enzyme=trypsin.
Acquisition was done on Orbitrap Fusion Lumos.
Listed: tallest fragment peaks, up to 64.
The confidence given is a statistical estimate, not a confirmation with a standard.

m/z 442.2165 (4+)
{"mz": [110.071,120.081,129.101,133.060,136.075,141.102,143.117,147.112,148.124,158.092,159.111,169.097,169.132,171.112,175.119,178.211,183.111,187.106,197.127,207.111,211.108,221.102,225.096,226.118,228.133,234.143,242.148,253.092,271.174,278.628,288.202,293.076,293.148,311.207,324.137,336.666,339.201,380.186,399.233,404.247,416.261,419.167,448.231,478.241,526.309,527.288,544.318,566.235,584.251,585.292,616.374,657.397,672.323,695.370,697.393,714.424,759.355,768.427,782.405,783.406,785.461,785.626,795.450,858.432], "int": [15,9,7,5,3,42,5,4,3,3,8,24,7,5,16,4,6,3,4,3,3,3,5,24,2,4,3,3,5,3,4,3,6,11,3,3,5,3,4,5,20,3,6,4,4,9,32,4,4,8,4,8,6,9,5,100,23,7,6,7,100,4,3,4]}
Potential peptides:
1) INPDHSFPVSSHC[+57.0215]LR (confidence 0.99)
Molecular formula: C76H116N24O23S; Calculated monoisotopic mass: 1764.8366 Da; Precursor mass error: +0.2 ppm; Intensity explained: 18%; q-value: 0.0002
Peak identities: 110.071 immonium H, 120.081 immonium F, 158.092 y1-NH3, 175.119 y1, 211.108 b2-NH3, 228.133 b2, 271.174 y2-NH3, 288.202 y2, 293.148 y4++, 336.666 y5++, 380.186 y6++, 448.231 y3, 478.241 y8++, 585.292 y4, 672.323 y5, 759.355 y6, 858.432 y7